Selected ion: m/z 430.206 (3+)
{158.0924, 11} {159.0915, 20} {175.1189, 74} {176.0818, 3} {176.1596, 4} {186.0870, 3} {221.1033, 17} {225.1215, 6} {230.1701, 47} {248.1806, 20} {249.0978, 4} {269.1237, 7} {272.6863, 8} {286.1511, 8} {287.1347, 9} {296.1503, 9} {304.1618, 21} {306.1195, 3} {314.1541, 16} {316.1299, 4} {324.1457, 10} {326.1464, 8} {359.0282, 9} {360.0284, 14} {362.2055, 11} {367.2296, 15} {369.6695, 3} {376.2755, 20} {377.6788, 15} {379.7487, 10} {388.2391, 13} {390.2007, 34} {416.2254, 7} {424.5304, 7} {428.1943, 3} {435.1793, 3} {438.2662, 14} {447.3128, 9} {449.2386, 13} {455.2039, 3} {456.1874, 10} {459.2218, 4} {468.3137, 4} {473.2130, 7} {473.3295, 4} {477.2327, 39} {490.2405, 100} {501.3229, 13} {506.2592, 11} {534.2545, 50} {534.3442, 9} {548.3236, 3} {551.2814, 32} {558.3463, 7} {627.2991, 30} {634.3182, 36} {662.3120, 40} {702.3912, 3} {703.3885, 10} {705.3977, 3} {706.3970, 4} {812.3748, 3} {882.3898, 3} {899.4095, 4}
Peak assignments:
490.2405	y3+
175.1189	y1+
534.2545	b3+
230.1701	intact tag
662.3120	b4+
477.2327	b2+
634.3182	a4+
390.2007	b1+
627.2991	y4+
304.1618	y2+
159.0915	imm. W
314.1541	y4++
449.2386	a2+
362.2055	a1+
506.2592	a3+
158.0924	y1-NH3+
324.1457	internal HW
296.1503	internal HW-CO
287.1347	y2-NH3+
286.1511	y2-H2O+
424.5304	parent-NH3+++
473.2130	y3-NH3+
459.2218	b2-H2O+
316.1299	internal WE
899.4095	y7+
186.0870	internal GQ
882.3898	y7-NH3+
812.3748	y6+
369.6695	y5-NH3++
Rank 1: [TMT6plex]-C[Carbamidomethyl]SGQHWER (99%)
Modifications: a TMT 6/10/11-plex tag on the N-terminus and carbamidomethylation on C1
Molecular formula: C51[13C]4H82N17[15N]O16S
Theoretical neutral mass: 1287.5981 Da
Share of listed intensity explained: 66%
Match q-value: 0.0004
Observed mass: 1287.596 Da
Order taken from the database: none

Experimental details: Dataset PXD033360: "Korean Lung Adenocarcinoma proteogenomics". Species: Homo sapiens. Experimental condition: material: lung tissue; clinical group: never-smoker lung adenocarcinoma without EGFR or ALK alteration; extract: tryptic peptides, high-pH reversed-phase fraction, global proteome; fraction: 11. The protease used was trypsin. Data were collected with HCD fragmentation on Q Exactive.